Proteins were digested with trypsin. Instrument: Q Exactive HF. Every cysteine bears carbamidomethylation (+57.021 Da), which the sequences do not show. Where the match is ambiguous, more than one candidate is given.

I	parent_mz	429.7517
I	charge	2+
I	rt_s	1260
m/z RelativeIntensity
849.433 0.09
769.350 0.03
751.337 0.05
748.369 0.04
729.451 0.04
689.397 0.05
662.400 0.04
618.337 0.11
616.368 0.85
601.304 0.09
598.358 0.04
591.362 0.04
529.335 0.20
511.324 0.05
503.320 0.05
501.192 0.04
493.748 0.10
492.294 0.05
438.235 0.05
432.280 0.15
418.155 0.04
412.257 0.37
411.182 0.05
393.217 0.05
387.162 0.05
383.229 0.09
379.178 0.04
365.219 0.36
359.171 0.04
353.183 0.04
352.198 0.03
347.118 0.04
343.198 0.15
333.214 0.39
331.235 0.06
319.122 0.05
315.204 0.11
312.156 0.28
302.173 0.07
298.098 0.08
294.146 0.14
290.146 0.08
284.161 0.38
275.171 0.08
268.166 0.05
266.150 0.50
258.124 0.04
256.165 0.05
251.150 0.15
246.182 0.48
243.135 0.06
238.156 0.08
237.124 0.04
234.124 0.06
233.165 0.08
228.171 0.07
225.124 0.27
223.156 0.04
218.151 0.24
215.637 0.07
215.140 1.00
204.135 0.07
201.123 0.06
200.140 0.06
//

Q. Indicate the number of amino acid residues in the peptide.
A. Length: 8 residues.

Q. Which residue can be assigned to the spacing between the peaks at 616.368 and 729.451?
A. The separation is 113.083, consistent with leucine or isoleucine (L/I) at residue mass 113.084.

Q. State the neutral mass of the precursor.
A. The value is 857.489 Da, the product of (m/z − 1.00728) and 2.

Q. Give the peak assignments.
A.
215.140: a2
616.368: y6
266.150: int SVP-H2O
246.182: y2
333.214: y3
284.161: int SVP
412.257: y4-H2O
312.156: b3-H2O
225.124: b2-H2O
529.335: y5
315.204: y3-H2O
383.229: int VPSV
302.173: a3
215.637: y4++
228.171: y2-H2O
243.135: b2
201.123: int LS
256.165: y5-H2O++
511.324: y5-H2O
729.451: y7
598.358: y6-H2O

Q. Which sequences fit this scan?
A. ELSVPSVK, 99%

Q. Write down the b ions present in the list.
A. b2.